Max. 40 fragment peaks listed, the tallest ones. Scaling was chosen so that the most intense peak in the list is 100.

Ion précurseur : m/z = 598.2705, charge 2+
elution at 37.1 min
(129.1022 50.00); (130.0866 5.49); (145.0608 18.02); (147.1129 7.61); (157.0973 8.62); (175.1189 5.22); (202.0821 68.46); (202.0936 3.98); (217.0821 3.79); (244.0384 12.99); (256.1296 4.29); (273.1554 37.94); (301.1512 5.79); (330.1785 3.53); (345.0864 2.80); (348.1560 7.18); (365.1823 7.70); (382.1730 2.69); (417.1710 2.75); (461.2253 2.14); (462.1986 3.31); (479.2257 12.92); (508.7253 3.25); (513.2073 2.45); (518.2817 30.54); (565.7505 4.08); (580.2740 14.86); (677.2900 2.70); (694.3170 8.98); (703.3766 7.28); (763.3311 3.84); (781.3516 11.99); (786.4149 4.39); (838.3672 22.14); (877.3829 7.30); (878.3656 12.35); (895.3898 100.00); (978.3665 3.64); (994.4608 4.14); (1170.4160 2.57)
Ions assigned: 129.1022 [y1-H2O], 130.0866 [y1-NH3], 145.0608 [b2], 147.1129 [y1], 157.0973 [int(GV)], 202.0821 [b3], 273.1554 [a4], 301.1512 [b4], 348.1560 [y2-NH3], 365.1823 [y2], 382.1730 [y6-H2O²⁺], 417.1710 [int(SNTN)], 462.1986 [y3-NH3], 479.2257 [y3], 580.2740 [y4], 677.2900 [y5-NH3], 694.3170 [y5], 763.3311 [y6-H2O], 781.3516 [y6], 838.3672 [y7], 877.3829 [y8-H2O], 878.3656 [y8-NH3], 895.3898 [y8], 994.4608 [y9]
Peptide call: SGGVGGSNTNW[Dioxidation]K - probable
Calculated mass: 1194.5265 Da; Mass error: -0.1 ppm; Share of listed intensity explained: 81%; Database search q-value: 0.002; Source protein: Replication protein A 70 kDa DNA-binding subunit (RPA1, P27694); Position in protein: 432-443; Precursor neutral mass: 1194.526 Da; Stretches of unproven order: S1-G2

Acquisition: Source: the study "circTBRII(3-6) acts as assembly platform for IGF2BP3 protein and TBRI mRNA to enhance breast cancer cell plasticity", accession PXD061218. This sample is of Homo sapiens origin. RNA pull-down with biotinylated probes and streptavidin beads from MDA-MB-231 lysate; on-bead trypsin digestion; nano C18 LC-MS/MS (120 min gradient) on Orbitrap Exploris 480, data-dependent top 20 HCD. The sample: strain: MDA-MB-231; material: cell lysate; extract: RNA pull-down with biotinylated antisense probe, on-bead tryptic digest. Protein cleavage by trypsin. Fragmentation: HCD; instrument: Orbitrap Exploris 480.